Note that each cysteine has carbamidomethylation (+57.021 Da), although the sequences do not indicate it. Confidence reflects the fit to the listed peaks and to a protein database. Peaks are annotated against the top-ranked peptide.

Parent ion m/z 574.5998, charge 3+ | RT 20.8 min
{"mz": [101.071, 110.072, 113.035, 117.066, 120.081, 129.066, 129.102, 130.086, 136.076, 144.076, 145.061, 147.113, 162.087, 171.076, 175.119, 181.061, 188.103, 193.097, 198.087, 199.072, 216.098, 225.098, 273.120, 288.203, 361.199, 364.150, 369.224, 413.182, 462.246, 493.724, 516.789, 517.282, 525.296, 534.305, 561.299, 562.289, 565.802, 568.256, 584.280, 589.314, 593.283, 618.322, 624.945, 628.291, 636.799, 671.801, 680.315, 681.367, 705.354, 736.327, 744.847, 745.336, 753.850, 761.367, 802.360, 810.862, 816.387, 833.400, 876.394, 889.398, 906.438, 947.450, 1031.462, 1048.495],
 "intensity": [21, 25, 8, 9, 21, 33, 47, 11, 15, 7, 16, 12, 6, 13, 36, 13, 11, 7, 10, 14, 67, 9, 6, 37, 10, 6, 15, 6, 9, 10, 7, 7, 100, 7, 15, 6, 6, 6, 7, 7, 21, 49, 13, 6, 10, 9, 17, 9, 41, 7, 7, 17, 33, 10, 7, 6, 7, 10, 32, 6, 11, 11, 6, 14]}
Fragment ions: 175.119 y1+; 288.203 y2+; 561.299 y5+; 618.322 y6+; 705.354 y7+; 947.450 y9+; 1048.495 y10+; 593.283 y11++; 636.799 y12++; 680.315 y13++; 753.850 y14++; 810.862 y15++; 216.098 b2+; 816.387 y8-NH3+; 584.280 y11-H2O++; 628.291 y12-NH3++; 671.801 y13-NH3++; 744.847 y14-H2O++; 745.336 y14-NH3++; 802.360 y15-NH3++; 198.087 b2-H2O+; 199.072 b2-NH3+; 188.103 a2+; 117.066 internal-SG-CO; 145.061 internal-SG; 225.098 internal-SH; 273.120 internal-QSG; 101.071 imm(Q); 110.072 imm(H); 120.081 imm(F)
Ranking:
  TNFSSHTNQSGGSELR	confident, 99%
Modified residues: none; Formula: C69H108N24O28; Calculated mass: 1720.7765 Da; Precursor error: +0.6 ppm; Intensity explained: 54%; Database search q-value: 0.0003; Taxon: Homo sapiens; Measured neutral mass: 1720.778 Da; Residues the ladder does not order: N8-Q9, G12-E14

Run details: The origin of the sample is Homo sapiens. The study tests whether the SELENON p.Arg189Ter nonsense variant undergoes translational readthrough by looking for peptides downstream of the premature stop codon. HEK293 cells expressing wild-type or R189* SELENON, grown with sodium selenite, were analysed as whole-cell lysates and as FLAG immunoprecipitates, one run each. Sample details: strain: HEK293; material: cultured cells; genotype: expressing SELENON R189* nonsense variant (FLAG-tagged); treatment: sodium selenite; dose: 1 µM; extract: whole-cell lysate, gel-separated. enzyme=trypsin. Fragmentation by HCD; spectra measured on Q Exactive.